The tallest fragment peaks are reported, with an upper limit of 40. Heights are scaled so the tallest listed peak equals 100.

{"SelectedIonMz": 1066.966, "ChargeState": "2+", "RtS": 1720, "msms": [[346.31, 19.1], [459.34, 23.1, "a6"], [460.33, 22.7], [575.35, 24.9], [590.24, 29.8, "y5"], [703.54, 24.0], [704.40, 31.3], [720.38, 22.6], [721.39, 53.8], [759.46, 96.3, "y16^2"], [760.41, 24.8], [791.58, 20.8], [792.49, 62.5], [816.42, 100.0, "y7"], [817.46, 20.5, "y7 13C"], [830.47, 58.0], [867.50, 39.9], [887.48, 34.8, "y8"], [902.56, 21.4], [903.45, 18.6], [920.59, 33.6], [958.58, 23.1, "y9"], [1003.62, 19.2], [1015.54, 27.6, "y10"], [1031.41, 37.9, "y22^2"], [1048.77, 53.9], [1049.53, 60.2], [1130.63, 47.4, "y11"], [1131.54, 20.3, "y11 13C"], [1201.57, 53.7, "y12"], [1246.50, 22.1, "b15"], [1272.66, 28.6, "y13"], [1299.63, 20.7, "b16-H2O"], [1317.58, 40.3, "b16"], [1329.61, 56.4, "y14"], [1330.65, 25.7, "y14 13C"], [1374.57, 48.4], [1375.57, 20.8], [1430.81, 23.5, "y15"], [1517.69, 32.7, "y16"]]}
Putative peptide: AGEASAESTGAADGAAPEEGE(cam)AK
P(correct): 30%
Competing matches: AGEASAESTGAADGAAPEE(cam)GEAK (prob. 30%); AGEASAESTGAADGAAPE(cam)EGEAK (prob. 10%)
These differ only in where the modification sits.

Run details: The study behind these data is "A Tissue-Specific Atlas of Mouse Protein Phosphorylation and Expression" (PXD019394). The sample derives from Mus musculus. Digestion protease: trypsin. The instrument in this experiment was LTQ Orbitrap; ions were fragmented by CID. Low-resolution MS/MS; allow 0.5 m/z on fragment masses.